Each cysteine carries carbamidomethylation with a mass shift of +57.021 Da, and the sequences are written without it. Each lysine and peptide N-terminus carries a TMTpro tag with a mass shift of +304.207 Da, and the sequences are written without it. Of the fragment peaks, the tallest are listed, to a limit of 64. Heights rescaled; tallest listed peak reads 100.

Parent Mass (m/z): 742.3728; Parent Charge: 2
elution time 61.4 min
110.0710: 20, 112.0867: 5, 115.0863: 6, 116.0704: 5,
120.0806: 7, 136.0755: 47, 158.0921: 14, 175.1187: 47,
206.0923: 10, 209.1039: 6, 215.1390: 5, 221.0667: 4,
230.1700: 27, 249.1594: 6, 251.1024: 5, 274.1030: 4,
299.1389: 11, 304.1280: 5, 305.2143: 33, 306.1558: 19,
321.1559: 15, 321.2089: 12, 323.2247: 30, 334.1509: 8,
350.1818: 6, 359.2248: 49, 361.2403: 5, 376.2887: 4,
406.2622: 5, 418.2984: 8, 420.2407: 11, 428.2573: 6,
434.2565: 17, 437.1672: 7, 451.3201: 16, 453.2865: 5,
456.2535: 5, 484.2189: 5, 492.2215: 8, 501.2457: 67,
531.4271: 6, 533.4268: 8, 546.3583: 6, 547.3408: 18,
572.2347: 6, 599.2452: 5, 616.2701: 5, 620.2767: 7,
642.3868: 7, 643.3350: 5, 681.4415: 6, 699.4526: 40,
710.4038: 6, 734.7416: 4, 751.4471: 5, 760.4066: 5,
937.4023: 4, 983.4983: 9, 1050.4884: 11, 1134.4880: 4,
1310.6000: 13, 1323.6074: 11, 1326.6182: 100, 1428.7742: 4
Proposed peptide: EIYSADYYR (0.99)
PTMs: only the fixed ones | Elemental formula: C62[13C]7H99N13[15N]2O21 | Calculated monoisotopic mass: 1482.7315 Da | Error: -0.3 ppm | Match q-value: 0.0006 | From protein: Inactive tyrosine-protein kinase transmembrane receptor ROR1 (Ror1, Q9Z139) | Taxon: Mus musculus
What each peak is: [(112.0867, "immonium R-17"), (136.0755, "immonium Y"), (158.0921, "y1-17"), (175.1187, "y1"), (274.1030, "internal SAD"), (305.2143, "tag ion"), (321.1559, "y2-17"), (406.2622, "a1"), (434.2565, "b1"), (437.1672, "internal YSAD"), (484.2189, "y3-17"), (501.2457, "y3"), (547.3408, "b2"), (599.2452, "y4-17"), (616.2701, "y4"), (710.4038, "b3"), (937.4023, "y7"), (983.4983, "b6"), (1050.4884, "y8")]

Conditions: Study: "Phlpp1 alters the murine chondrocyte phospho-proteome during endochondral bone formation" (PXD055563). The sample was obtained from Mus musculus. Conditions of this sample: material: chondrocytes; extract: total protein (unenriched); fraction: 08. The proteins had been digested by trypsin. The mass spectrometer was Orbitrap Fusion Lumos.